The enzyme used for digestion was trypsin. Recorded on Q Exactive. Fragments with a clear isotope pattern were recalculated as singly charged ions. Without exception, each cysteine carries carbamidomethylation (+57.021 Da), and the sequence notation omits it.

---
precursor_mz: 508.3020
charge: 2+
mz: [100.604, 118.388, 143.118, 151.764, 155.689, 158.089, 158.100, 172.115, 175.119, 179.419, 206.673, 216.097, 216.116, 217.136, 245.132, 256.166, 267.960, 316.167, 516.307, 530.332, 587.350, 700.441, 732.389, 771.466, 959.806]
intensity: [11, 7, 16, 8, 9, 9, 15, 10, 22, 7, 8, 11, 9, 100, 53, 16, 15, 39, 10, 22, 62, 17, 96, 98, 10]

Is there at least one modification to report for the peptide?
No, none to report.

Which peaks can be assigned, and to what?
175.119 y1; 516.307 y4; 587.350 y5; 700.441 y6; 771.466 y7; 245.132 b2; 316.167 b3; 217.136 a2; 256.166 internal-ALA

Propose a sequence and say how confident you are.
{"MLALALLDR": 0.99}

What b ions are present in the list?
b2 and b3.